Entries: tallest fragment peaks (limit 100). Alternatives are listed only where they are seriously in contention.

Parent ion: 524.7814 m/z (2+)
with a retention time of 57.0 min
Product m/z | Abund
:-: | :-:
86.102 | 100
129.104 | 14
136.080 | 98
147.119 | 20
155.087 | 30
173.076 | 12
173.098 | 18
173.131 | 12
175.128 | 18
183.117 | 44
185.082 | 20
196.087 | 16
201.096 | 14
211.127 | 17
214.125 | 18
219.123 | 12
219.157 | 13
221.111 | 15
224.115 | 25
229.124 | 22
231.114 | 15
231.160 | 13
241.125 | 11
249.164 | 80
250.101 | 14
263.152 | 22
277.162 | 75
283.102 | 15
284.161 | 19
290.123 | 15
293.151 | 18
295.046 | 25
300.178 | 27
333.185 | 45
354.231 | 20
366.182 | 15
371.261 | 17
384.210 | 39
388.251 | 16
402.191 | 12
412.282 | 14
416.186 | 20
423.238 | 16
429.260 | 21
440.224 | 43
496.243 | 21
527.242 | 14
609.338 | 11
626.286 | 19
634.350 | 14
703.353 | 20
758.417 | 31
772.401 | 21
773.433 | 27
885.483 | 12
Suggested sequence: YLYLYADK
Probability: 0.99
Theoretical neutral mass: 1047.5277 Da
Share of listed intensity explained: 33%
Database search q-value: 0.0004
Residues whose order the peaks leave open: A6-D7
Identified fragments:
* 147.119 = y1
* 333.185 = y3
* 496.243 = y4
* 609.338 = y5
* 772.401 = y6
* 885.483 = y7
* 277.162 = b2
* 440.224 = b3
* 129.104 = y1-H2O
* 136.080 = a1
* 249.164 = a2

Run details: Leptospira biflexa cell proteins separated by SDS-PAGE; lanes cut into sections, in-gel digested, analysed by LC-MS/MS on a Q Exactive. Recorded for this sample: organism: Leptospira biflexa; strain: serovar Patoc strain Patoc 1 (Paris); fraction: gel section 9. The protease here was trypsin. The spectra were recorded on Q Exactive.